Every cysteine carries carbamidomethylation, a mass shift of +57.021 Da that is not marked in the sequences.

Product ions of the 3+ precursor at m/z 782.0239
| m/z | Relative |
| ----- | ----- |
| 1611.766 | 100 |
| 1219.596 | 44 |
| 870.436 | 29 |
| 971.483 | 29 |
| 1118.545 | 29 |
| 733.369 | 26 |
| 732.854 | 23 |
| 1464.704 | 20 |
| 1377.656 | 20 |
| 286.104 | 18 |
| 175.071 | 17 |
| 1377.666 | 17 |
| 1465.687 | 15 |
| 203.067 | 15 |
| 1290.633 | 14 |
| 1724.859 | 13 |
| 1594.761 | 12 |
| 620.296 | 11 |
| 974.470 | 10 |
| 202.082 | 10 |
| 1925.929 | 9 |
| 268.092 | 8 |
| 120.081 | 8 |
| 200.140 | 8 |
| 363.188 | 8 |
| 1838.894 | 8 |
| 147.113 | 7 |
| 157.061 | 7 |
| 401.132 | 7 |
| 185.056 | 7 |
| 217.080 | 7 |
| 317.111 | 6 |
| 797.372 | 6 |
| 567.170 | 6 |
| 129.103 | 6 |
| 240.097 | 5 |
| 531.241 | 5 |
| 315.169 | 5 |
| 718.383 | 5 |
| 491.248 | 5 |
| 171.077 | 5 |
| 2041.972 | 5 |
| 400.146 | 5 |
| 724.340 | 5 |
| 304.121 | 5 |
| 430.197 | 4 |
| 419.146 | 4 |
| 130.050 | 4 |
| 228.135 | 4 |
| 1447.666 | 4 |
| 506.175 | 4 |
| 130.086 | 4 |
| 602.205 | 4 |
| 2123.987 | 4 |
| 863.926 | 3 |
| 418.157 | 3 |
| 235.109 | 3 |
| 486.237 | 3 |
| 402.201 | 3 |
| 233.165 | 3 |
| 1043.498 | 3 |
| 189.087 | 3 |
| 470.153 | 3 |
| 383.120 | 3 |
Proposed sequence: DSTDSNIFSSATFTHLEQSEK - 0.99
Calculated mass: 2343.0503 Da; Precursor mass error: -0.2 ppm; Bonds covered: 17 of 20; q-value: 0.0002; Neutral mass: 2343.050 Da; Order not fixed by the main ion series: D1-S2, T3-D4, S19-E20
Annotation: 120.081 imm F, 129.103 y1-18, 130.086 y1-17, 147.113 y1, 171.077 int(ST-18), 175.071 a2, 185.056 b2-18, 189.087 int(ST), 200.140 int(NI-28), 202.082 int(SN), 203.067 b2, 217.080 int(TD), 228.135 int(NI), 235.109 int(FS), 286.104 b3-18, 315.169 int(SNI), 317.111 int(DSN), 363.188 y3, 401.132 b4-18, 418.157 int(TDSN), 419.146 b4, 430.197 int(DSNI), 491.248 y4, 506.175 b5, 602.205 b6-18, 620.296 y5, 724.340 y13-17(2+), 732.854 y13(2+), 733.369 y6, 870.436 y7, 971.483 y8, 1118.545 y9, 1219.596 y10, 1290.633 y11, 1377.666 y12, 1447.666 y13-17, 1464.704 y13, 1611.766 y14, 1724.859 y15, 1838.894 y16, 1925.929 y17, 2123.987 y19-18

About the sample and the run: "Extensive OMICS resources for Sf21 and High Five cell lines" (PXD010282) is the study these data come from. The study covers Spodoptera frugiperda and Trichoplusia ni. Conditions of this sample: strain: High Five; material: cells; extract: tryptic peptides, high pH reversed-phase prefractionated; method: MaxQuant Andromeda peak list, HCD FTMS. Digested with trypsin. Fragment m/z values are singly charged equivalents where a charge could be assigned, and as recorded otherwise.